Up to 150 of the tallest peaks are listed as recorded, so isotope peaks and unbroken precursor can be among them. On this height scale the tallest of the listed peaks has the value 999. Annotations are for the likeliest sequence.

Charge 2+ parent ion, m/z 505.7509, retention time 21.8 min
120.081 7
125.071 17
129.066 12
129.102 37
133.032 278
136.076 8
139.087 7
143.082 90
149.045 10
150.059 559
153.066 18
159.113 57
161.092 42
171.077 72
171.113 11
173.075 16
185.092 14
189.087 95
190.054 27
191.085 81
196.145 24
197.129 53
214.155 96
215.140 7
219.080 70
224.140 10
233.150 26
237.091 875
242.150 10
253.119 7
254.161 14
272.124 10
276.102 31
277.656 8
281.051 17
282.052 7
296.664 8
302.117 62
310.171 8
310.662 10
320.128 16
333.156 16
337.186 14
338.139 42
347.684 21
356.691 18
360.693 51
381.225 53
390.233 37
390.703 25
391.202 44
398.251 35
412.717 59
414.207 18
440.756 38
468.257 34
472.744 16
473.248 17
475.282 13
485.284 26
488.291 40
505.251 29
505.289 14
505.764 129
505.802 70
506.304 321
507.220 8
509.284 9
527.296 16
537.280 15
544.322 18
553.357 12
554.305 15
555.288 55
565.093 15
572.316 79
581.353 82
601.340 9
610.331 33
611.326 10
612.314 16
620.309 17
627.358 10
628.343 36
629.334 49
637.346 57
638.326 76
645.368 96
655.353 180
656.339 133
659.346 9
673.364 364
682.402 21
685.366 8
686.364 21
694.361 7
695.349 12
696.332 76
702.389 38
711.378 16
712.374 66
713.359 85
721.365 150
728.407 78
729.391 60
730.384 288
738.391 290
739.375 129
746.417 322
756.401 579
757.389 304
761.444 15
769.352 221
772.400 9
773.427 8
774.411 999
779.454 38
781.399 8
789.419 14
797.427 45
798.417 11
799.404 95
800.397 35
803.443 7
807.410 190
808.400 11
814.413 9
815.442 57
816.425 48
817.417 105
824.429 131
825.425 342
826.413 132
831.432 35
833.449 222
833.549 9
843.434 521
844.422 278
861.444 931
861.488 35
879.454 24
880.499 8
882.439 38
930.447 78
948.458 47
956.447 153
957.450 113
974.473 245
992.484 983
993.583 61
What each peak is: 150.059 = y1 | 237.091 = y2 | 338.139 = y3 | 769.352 = y7 | 882.439 = y8 | 242.150 = b2 | 398.251 = b3 | 485.284 = b4 | 572.316 = b5 | 673.364 = b6 | 337.186 = b6 2+ | 774.411 = b7 | 861.444 = b8 | 219.080 = y2-H2O | 320.128 = y3-H2O | 224.140 = b2-H2O | 381.225 = b3-NH3 | 468.257 = b4-NH3 | 554.305 = b5-H2O | 555.288 = b5-NH3 | 277.656 = b5-H2O 2+ | 655.353 = b6-H2O | 656.339 = b6-NH3 | 756.401 = b7-H2O | 757.389 = b7-NH3 | 843.434 = b8-H2O | 844.422 = b8-NH3 | 214.155 = a2 | 544.322 = a5 | 645.368 = a6 | 746.417 = a7 | 833.449 = a8 | 161.092 = int. ST-CO | 171.077 = int. ST-H2O | 189.087 = int. ST
Putative peptide: QIRSSTTSM [high]
Modifications: none
Cleavages seen: 8 of 8
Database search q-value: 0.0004
Source protein: 26S proteasome non-ATPase regulatory subunit 2 (PSMD2, Q13200)
Species: Homo sapiens
Neutral mass: 1009.487 Da
Stretches of unproven order: none

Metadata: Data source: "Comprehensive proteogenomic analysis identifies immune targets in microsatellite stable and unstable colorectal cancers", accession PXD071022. The sample was prepared from Homo sapiens. Conditions of this sample: material: primary tumor tissue (colon); clinical group: colorectal adenocarcinoma; extract: HLA class I peptides (W6/32 immunoprecipitation). The workflow contained no protease digestion step. MS instrument: Orbitrap Ascend.